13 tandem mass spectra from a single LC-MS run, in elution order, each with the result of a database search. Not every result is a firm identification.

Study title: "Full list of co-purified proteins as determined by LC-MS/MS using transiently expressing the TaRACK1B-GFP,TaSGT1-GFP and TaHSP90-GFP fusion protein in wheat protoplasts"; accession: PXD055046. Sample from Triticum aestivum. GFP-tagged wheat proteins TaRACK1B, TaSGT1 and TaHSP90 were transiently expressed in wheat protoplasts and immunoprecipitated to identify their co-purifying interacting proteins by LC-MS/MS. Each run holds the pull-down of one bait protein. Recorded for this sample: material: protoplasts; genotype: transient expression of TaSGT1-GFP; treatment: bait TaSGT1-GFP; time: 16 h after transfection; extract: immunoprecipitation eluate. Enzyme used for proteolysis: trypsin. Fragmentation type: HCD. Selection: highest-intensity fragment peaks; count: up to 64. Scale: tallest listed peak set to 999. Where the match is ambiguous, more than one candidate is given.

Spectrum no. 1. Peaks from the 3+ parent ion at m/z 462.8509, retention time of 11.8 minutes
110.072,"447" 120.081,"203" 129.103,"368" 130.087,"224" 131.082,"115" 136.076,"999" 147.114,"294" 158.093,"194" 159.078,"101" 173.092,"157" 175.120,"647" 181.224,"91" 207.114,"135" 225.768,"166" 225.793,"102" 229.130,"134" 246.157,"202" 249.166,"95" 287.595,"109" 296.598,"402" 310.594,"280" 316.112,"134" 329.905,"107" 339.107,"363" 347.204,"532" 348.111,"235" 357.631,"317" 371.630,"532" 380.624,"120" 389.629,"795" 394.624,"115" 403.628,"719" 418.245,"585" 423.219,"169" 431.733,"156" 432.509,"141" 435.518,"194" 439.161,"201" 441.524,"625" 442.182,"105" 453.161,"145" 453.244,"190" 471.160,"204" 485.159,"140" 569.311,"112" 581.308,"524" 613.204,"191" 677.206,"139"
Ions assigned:
- 175.120: y1 +R
- 246.157: y2 +A
- 347.204: y3 +T
- 418.245: y4 +A
- 581.308: y5 +Y
- 310.594: b5++
- 677.206: b6 +G
- 339.107: b6++
- 403.628: b7++ +E
- 485.159: b8++ +Y
- 158.093: y1-NH3
- 229.130: y2-NH3
- 613.204: b6-CH4SO
- 394.624: b7-H2O++
- 441.524: prec-CH4SO+++
- 173.092: internal AT
- 110.072: H immonium
- 136.076: Y immonium
ID: M[+15.9949]AHPEGEYATAR plus a calcium ion in place of two protons (+37.947 Da), site not determined
Probability: 0.80
Other candidates: MAHP[+15.9949]EGEYATAR plus a calcium ion in place of two protons (+37.947 Da), site not determined (0.05)

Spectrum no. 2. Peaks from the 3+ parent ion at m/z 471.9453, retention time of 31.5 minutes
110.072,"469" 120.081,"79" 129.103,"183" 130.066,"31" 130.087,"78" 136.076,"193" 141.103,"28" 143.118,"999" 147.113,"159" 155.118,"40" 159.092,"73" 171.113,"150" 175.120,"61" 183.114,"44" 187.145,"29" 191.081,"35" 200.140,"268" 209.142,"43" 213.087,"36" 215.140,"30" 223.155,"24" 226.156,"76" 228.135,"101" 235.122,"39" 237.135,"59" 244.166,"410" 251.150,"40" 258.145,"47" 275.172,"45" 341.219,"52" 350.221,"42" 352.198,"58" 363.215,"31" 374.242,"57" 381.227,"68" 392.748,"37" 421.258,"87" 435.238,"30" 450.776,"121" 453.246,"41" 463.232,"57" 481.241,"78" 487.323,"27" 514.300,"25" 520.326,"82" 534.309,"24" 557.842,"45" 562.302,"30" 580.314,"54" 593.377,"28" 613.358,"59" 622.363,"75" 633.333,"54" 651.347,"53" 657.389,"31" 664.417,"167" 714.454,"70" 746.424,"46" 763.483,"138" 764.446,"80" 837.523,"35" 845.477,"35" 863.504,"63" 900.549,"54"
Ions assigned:
- 147.113: y1 +K
- 244.166: y2 +P
- 381.227: y3 +H
- 593.377: y5 +LV
- 664.417: y6 +A
- 763.483: y7 +V
- 900.549: y8 +H
- 450.776: y8++
- 557.842: y10++ +TL
- 622.363: y11++ +E
- 171.113: b2 +GL
- 651.347: b6
- 129.103: y1-H2O
- 130.087: y1-NH3
- 226.156: y2-H2O
- 363.215: y3-H2O
- 613.358: y11-H2O++
- 633.333: b6-H2O
- 143.118: a2
- 187.145: internal TL-CO
- 209.142: internal HV-CO
- 215.140: internal TL
- 223.155: internal LH-CO
- 235.122: internal HP
- 237.135: internal HV
- 251.150: internal LH
- 350.221: internal LHV
- 352.198: internal TLH
- 421.258: internal LHVA
- 481.241: internal ETLH
- 110.072: H immonium
ID: GLETLHVALVHPK
Probability: 0.75
Other candidates: n/a

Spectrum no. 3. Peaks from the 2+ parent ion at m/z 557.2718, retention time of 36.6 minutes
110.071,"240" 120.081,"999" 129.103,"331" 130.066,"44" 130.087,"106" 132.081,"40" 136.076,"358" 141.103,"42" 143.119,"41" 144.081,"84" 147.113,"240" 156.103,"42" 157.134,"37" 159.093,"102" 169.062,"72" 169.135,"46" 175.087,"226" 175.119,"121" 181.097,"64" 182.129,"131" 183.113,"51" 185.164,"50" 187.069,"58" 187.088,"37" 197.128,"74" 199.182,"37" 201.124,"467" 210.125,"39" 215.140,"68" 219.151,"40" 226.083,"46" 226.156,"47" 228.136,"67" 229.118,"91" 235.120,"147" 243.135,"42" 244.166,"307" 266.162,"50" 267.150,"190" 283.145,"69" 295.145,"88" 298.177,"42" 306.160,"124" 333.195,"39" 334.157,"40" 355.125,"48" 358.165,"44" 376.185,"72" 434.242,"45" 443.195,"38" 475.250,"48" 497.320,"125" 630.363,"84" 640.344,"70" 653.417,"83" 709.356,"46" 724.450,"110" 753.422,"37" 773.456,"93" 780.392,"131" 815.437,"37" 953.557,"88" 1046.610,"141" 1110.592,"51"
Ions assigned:
- 147.113: y1 +K
- 376.185: y3 +DN
- 475.250: y4 +V
- 709.356: y6 +AY
- 780.392: y7 +A
- 334.157: b2 +FW
- 129.103: y1-H2O
- 130.087: y1-NH3
- 306.160: a2
- 120.081: F immonium
- 136.076: Y immonium
- 159.093: W immonium
ID: FWAAYVDNK
Probability: 0.65
Other candidates: FWAAYVNDK (0.10)

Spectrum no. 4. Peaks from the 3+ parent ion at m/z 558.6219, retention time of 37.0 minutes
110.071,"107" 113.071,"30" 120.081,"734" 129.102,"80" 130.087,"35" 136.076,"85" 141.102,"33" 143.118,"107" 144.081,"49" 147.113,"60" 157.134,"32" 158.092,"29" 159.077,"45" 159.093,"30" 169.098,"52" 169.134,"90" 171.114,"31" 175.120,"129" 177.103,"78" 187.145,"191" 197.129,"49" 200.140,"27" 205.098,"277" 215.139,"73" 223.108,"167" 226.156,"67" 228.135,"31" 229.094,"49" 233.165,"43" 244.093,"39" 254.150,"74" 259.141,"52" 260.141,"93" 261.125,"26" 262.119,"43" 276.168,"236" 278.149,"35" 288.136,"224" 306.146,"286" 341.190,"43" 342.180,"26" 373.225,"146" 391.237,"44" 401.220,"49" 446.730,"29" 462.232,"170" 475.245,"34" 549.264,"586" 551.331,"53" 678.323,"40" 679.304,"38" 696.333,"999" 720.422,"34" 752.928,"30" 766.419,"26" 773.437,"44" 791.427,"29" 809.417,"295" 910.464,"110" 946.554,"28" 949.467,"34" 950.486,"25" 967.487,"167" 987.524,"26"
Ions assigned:
- 147.113: y1 +K
- 341.190: y3 +HG
- 551.331: y5 +PL
- 276.168: y5++
- 766.419: y7 +SQ
- 129.102: y1-H2O
- 130.087: y1-NH3
- 950.486: y9-H2O
- 223.108: a2
- 110.071: H immonium
- 136.076: Y immonium
ID: SYNNILAMSQPLHGK isolated at M+1
Probability: 0.30
Other candidates: n/a

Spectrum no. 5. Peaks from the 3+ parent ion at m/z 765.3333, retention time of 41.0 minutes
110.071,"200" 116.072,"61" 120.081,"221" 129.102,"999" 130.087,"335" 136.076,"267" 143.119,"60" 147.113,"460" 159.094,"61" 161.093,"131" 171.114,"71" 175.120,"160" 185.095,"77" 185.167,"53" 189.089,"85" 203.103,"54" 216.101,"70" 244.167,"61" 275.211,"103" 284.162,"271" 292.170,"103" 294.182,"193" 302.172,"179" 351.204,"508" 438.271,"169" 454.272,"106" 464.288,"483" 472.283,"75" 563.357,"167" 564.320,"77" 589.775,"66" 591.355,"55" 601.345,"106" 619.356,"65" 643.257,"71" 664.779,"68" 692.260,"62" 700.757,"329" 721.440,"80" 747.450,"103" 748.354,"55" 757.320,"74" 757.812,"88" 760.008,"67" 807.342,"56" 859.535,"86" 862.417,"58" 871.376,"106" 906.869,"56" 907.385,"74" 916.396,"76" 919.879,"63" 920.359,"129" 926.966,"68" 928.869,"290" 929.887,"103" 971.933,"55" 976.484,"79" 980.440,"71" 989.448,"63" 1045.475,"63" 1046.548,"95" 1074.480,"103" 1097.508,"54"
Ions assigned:
- 147.113: y1 +K
- 275.211: y2 +K
- 438.271: y3 +Y
- 989.448: y16++
- 189.089: b2 +TS
- 1074.480: b18++
- 129.102: y1-H2O
- 130.087: y1-NH3
- 980.440: y16-H2O++
- 161.093: a2
- 136.076: Y immonium
ID: TSQNSELNNMQDLVEDYKK with a calcium ion in place of two protons (+37.947 Da); the site is not settled
Probability: 0.40
Other candidates: n/a

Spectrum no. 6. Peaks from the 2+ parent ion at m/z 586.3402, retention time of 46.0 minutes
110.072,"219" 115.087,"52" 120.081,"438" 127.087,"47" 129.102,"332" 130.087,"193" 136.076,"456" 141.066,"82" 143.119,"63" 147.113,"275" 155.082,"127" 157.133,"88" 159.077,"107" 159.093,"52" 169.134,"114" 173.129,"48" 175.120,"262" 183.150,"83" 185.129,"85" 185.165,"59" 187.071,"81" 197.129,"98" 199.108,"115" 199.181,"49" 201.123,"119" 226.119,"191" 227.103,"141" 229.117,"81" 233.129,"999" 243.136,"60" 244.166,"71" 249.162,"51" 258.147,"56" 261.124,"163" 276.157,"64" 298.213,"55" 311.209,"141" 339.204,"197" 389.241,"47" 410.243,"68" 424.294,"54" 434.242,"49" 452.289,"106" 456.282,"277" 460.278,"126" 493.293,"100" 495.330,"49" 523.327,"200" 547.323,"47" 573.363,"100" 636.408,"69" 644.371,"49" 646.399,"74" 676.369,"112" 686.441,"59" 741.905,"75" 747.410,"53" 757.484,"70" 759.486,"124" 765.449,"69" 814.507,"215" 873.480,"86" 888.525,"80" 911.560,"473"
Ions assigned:
- 147.113: y1 +K
- 276.157: y2 +E
- 389.241: y3 +L
- 460.278: y4 +A
- 573.363: y5 +L
- 686.441: y6 +I
- 757.484: y7 +A
- 814.507: y8 +G
- 911.560: y9 +P
- 456.282: y9++
- 261.124: b2 +PY
- 129.102: y1-H2O
- 130.087: y1-NH3
- 258.147: y2-H2O
- 233.129: a2
- 127.087: internal PG-CO
- 155.082: internal PG
- 157.133: internal AI-CO
- 185.129: internal AI
- 226.119: internal PGA
- 243.136: internal LE
- 298.213: internal AIL
- 339.204: internal PGAI
- 452.289: internal PGAIL
- 523.327: internal PGAILA
- 136.076: Y immonium
ID: PYPGAILALEK
Probability: 0.99
Other candidates: n/a
Bonds covered: 9 of 10
Order not fixed by the main ion series: P1-Y2

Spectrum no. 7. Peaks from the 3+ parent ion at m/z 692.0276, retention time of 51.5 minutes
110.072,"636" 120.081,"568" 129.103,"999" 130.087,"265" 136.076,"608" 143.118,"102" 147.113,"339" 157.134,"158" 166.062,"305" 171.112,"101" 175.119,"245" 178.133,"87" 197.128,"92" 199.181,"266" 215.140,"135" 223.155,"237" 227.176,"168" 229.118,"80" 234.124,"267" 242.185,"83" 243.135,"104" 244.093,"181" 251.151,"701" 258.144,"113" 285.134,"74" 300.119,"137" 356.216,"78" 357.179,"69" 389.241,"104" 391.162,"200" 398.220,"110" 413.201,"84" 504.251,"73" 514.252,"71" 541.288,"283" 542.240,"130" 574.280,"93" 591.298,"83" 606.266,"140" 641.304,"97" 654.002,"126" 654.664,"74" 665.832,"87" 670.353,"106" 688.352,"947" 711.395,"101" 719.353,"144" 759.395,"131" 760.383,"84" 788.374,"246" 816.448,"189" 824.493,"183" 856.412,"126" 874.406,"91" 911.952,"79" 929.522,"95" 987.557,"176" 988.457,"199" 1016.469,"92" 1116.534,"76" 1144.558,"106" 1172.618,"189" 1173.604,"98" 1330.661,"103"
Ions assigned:
- 147.113: y1 +K
- 389.241: y3 +LE
- 591.298: y5 +SD
- 688.352: y6 +P
- 816.448: y7 +K
- 929.522: y8 +L
- 1172.618: y10 +DQ
- 654.002: y16+++
- 251.151: b2 +LH
- 398.220: b3 +F
- 641.304: b5 +DQ
- 788.374: b6 +F
- 129.103: y1-H2O
- 130.087: y1-NH3
- 258.144: y2-H2O
- 574.280: y5-NH3
- 223.155: a2
- 760.383: a6
- 215.140: internal LE-CO
- 229.118: internal ID
- 242.185: internal LK
- 243.135: internal LE
- 244.093: internal DQ
- 285.134: internal HF
- 300.119: internal PSD
- 357.179: internal IDQ
- 391.162: internal FDQ
- 413.201: internal PSDL
- 110.072: H immonium
- 120.081: F immonium
ID: LHFDQFIDQLKPSDLEK isolated at M+1
Probability: 0.99
Other candidates: n/a
Bonds covered: 12 of 16
Order not fixed by the main ion series: D4-Q5, D8-Q9, S13-D14, L15-E16

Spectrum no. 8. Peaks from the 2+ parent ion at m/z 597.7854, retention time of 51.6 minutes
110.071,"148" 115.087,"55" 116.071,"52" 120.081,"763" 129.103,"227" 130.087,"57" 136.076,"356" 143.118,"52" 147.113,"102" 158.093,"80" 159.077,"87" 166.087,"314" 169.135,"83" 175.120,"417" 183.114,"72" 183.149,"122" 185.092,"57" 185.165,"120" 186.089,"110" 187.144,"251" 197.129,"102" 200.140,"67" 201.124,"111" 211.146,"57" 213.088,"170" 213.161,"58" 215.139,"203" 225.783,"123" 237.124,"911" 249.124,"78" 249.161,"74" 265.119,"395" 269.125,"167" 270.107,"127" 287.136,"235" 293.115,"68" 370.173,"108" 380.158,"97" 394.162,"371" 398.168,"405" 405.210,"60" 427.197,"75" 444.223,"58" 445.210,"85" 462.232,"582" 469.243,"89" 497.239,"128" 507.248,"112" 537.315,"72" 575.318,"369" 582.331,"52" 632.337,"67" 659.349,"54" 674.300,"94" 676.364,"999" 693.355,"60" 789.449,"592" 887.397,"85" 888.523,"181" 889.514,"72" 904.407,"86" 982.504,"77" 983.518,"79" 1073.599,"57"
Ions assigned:
- 166.087: y1 +F
- 237.124: y2 +A
- 159.077: b2 +TG
- 674.300: b7
- 120.081: F immonium
ID: TGITADDVNAAF
Probability: 0.75
Other candidates: n/a

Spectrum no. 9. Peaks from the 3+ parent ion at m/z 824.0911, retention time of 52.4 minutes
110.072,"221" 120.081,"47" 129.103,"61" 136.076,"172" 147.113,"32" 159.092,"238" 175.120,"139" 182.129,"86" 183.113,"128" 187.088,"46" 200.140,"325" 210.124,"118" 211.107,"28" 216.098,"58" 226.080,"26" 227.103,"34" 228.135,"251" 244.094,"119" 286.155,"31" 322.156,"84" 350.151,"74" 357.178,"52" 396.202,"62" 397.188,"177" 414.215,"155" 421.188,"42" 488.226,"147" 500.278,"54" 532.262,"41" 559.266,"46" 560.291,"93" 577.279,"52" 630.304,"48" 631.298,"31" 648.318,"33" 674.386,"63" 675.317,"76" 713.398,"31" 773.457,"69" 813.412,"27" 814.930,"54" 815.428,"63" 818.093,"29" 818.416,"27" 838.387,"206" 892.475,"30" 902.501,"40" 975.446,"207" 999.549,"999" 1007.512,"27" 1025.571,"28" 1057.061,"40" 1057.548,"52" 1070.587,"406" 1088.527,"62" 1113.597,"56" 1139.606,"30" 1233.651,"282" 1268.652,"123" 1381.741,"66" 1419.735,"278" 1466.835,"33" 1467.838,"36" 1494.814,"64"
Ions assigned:
- 175.120: y1 +R
- 560.291: y4 +QWA
- 675.317: y5 +D
- 838.387: y6 +Y
- 975.446: y7 +H
- 488.226: y7++
- 1088.527: y8 +I
- 1007.512: y16++
- 1057.061: y17++ +V
- 1113.597: y18++ +L
- 244.094: b2 +NE
- 357.178: b3 +L
- 713.398: b6 +VTR
- 1139.606: b10
- 1268.652: b11 +E
- 1381.741: b12 +I
- 1494.814: b13 +I
- 226.080: b2-H2O
- 216.098: a2
- 1466.835: a13
- 818.093: prec-NH3+++
- 414.215: internal IHY
- 110.072: H immonium
- 136.076: Y immonium
- 159.092: W immonium
- 1467.838: a13 isotope
ID: NELVTRPSLEEIIHYDQWAR isolated at M+1
Probability: 0.99
Other candidates: n/a
Bonds covered: 12 of 19
Order not fixed by the main ion series: N1-E2, T5-R6, P7-E10, Q17-A19

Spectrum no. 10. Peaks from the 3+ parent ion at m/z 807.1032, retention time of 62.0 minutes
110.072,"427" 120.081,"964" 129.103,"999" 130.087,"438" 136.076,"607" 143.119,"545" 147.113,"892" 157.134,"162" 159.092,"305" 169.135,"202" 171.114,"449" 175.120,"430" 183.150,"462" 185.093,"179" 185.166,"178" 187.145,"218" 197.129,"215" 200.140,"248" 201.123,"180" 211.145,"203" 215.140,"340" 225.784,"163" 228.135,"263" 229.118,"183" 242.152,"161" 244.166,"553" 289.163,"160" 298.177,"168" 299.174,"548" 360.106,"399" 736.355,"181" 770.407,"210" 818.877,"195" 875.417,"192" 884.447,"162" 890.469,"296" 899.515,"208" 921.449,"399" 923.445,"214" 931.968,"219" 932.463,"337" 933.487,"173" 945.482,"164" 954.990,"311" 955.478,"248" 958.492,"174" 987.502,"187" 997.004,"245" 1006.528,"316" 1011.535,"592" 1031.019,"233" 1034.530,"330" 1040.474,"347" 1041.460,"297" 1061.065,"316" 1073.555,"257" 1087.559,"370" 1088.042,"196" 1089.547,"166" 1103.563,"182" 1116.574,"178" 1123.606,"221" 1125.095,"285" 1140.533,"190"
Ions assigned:
- 147.113: y1 +K
- 954.990: y17++
- 1011.535: y18++ +L
- 1061.065: y19++ +V
- 1125.095: y20++ +Q
- 171.114: b2 +AV
- 299.174: b3 +Q
- 921.449: b9
- 1034.530: b10 +I
- 987.502: b18++
- 1031.019: b19++ +S
- 1087.559: b20++ +L
- 129.103: y1-H2O
- 130.087: y1-NH3
- 215.140: y4-NH3++
- 1116.574: y20-NH3++
- 143.119: a2
ID: AVQVLEGMAIPIELTDRDSLVK, carrying a sodium ion in place of a proton (+21.982 Da) at an undetermined site
Probability: 0.90
Other candidates: n/a

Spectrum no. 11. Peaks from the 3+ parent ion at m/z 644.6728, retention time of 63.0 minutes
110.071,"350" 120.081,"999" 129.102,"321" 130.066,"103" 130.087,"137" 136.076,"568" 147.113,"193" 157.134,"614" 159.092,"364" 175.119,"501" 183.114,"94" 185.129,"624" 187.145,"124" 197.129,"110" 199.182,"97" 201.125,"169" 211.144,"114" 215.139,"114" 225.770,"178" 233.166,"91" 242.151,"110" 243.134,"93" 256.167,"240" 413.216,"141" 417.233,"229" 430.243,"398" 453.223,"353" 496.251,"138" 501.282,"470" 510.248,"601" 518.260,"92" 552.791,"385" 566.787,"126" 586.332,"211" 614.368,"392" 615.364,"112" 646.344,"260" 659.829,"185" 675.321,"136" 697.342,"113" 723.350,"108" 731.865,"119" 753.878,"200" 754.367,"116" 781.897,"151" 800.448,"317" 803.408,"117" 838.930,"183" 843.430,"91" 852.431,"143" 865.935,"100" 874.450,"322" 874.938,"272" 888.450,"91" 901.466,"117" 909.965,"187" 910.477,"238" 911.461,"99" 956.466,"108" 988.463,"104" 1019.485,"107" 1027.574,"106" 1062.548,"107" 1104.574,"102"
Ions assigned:
- 175.119: y1 +R
- 430.243: y4 +PGT
- 501.282: y5 +A
- 614.368: y6 +I
- 800.448: y7 +W
- 1027.574: y9 +NI
- 697.342: y13++
- 753.878: y14++ +L
- 803.408: y15++ +V
- 838.930: y16++ +A
- 874.450: y17++ +A
- 909.965: y18++ +A
- 185.129: b2 +LA
- 256.167: b3 +A
- 1019.485: b11
- 413.216: y4-NH3
- 659.829: y12-H2O++
- 865.935: y17-NH3++
- 901.466: y18-NH3++
- 157.134: a2
- 242.151: internal AAV
- 159.092: W immonium
ID: LAAAVLGGVDNIWIAPGTR and a potassium ion in place of a proton (+37.956 Da), position not fixed by the fragments
Probability: 0.90
Other candidates: n/a

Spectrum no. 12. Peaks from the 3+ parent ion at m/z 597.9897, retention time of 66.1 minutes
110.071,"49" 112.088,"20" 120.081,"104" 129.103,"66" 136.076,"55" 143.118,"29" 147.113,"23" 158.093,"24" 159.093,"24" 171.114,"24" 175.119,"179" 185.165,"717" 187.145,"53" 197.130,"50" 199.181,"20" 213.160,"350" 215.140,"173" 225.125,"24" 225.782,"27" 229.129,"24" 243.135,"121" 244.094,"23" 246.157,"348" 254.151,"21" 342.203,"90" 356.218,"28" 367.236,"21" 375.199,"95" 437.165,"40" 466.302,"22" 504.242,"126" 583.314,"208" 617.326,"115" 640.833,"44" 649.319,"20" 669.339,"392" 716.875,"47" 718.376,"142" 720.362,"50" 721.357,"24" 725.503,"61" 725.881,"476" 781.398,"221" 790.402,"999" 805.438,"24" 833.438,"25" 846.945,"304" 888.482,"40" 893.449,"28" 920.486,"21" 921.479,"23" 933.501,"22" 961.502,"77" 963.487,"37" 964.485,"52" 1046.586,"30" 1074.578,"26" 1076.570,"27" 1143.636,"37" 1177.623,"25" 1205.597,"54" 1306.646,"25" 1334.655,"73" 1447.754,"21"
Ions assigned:
- 175.119: y1 +R
- 246.157: y2 +A
- 375.199: y3 +E
- 504.242: y4 +E
- 617.326: y5 +L
- 718.376: y6 +T
- 888.482: y8 +GL
- 1143.636: y11 +AIA
- 640.833: y12++ +D[+21.9819]
- 669.339: y13++ +G
- 725.881: y14++ +L
- 790.402: y15++ +E
- 846.945: y16++ +L
- 213.160: b2 +VL
- 342.203: b3 +E
- 649.319: b6 +LGD[+21.9819]
- 720.362: b7 +A
- 833.438: b8 +I
- 961.502: b10 +AG
- 1074.578: b11 +L
- 158.093: y1-NH3
- 229.129: y2-NH3
- 716.875: y14-H2O++
- 781.398: y15-H2O++
- 185.165: a2
- 933.501: a10
- 1046.586: a11
- 143.118: internal LG-CO
- 171.114: internal LG
- 187.145: internal LT-CO
- 197.130: internal LT-H2O
- 215.140: internal LT
- 225.125: internal LE-H2O
- 243.135: internal LE
- 356.218: internal LEL
- 437.165: internal ELGD[+21.9819]
- 112.088: R-NH3 immonium
ID: VLELGDAIAGLTLEEAR and a sodium ion in place of a proton (+21.982 Da), position not fixed by the fragments
Probability: 0.90
Other candidates: n/a

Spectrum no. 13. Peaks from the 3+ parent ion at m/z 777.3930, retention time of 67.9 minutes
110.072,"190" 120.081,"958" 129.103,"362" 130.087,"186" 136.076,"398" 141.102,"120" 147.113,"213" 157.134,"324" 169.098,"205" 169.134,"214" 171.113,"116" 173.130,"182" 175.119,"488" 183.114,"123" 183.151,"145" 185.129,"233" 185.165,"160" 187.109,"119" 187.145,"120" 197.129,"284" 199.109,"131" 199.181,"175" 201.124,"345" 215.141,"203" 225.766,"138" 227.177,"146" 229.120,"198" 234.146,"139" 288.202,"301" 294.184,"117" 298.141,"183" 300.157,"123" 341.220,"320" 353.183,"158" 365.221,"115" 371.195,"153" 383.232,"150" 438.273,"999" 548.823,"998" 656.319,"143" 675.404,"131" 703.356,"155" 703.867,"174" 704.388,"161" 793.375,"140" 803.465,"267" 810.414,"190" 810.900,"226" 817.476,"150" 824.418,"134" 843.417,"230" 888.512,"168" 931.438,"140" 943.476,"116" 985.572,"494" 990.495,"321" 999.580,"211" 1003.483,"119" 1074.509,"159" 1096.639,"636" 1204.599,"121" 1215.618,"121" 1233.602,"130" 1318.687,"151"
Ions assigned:
- 147.113: y1 +K
- 341.220: y3 +PP
- 171.113: y3++
- 438.273: y4 +P
- 990.495: y8
- 1204.599: y10 +DV
- 185.129: b2 +AL
- 300.157: b3 +D
- 129.103: y1-H2O
- 130.087: y1-NH3
- 157.134: a2
- 371.195: internal AALD
- 120.081: F immonium
ID: ALDNGTVAQAALDVFFEEPPPK isolated at M+1
Probability: 0.50
Other candidates: ALDN[+0.9840]GTVAQAALDVFFEEPPPK (0.25)